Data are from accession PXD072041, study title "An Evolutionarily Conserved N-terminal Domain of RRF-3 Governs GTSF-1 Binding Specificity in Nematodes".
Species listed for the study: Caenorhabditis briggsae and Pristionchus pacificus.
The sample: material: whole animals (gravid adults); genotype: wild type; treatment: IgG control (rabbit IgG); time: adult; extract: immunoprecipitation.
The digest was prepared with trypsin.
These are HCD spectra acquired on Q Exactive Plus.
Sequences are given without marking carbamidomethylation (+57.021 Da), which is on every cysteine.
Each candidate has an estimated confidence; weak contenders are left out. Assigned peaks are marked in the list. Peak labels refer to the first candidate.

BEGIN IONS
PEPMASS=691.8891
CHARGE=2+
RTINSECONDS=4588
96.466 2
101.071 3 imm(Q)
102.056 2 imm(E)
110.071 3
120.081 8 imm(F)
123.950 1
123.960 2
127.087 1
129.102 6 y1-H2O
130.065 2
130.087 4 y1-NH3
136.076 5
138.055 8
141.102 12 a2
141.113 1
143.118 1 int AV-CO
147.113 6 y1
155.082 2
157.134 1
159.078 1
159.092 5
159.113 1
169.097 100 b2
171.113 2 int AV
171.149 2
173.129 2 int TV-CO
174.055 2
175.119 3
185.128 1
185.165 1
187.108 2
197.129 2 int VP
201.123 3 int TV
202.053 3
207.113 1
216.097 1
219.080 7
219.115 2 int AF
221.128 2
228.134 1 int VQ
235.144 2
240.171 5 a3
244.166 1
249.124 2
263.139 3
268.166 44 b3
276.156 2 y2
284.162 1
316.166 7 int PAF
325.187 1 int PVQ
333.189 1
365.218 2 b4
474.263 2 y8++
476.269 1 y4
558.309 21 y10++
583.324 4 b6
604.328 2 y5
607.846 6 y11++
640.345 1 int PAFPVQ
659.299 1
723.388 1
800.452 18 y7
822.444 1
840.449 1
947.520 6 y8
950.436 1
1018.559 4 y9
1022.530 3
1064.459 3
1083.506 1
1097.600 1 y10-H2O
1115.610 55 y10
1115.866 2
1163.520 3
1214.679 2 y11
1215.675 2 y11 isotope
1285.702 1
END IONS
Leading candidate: PAVPAFPVQTVEK
Probability: 99%
Modified residues: none
Formula: C65H103N15O18
Theoretical neutral mass: 1381.7606 Da
Mass error: +2.2 ppm
Cleavages seen: 9 of 12
Protein match: Carbohydrate-binding protein (WBGene00109749, A0A2A6B4T7)
Protein positions: 2496-2508